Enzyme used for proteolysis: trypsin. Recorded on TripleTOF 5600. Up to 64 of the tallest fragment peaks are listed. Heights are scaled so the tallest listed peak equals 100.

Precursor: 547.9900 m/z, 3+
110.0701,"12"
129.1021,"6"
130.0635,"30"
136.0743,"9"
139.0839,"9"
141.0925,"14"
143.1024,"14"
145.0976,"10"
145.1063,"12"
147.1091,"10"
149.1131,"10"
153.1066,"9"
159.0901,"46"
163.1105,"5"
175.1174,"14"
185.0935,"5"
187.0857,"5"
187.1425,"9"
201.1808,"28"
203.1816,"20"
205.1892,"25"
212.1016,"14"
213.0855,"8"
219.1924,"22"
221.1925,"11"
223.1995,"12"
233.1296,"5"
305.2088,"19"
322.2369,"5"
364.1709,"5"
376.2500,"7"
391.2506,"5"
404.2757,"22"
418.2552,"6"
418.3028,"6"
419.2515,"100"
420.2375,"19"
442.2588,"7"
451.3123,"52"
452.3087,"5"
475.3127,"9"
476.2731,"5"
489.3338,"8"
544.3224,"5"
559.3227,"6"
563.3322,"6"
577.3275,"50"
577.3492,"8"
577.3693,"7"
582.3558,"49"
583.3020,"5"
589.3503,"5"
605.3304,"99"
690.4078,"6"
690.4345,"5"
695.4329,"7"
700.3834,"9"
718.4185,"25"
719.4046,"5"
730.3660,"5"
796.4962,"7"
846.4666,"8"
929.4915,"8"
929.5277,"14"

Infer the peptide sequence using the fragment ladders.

At charge 3+, a precursor m/z of 547.9900 gives a neutral mass of 1640.948 Da.

The y series is read from the C-terminus and starts from water plus a proton (19.018):
y1 451.3123: +432.2945 = K(+304.21)
y2 582.3558: +131.0435 = M
y3 695.4329: +113.0771 = L/I
y4 796.4962: +101.0633 = T
Final y -> MH+: 845.46 = a gap of unknown composition

The b-ion series, read from the N-terminus, with a start of 1.007 (one proton):
b1 419.2515: +418.2442 = N with the terminal +304.21
b2 605.3304: +186.0789 = W
b3 718.4185: +113.0881 = L/I
b4 846.4666: +128.0481 = Q

[iTRAQ8plex]-NWIQTIMK[iTRAQ8plex] is the matched peptide, and its calculated mass is 1640.953 Da. The mass differences alone cannot distinguish L from I.

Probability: 99%
What each peak is:
  451.3123 y1
  582.3558 y2
  695.4329 y3
  796.4962 y4
  419.2515 b1
  605.3304 b2
  718.4185 b3
  846.4666 b4
  929.5277 b5-H2O
  391.2506 a1
  577.3492 a2
  690.4345 a3
  159.0901 Imm-W
  305.2088 tag ion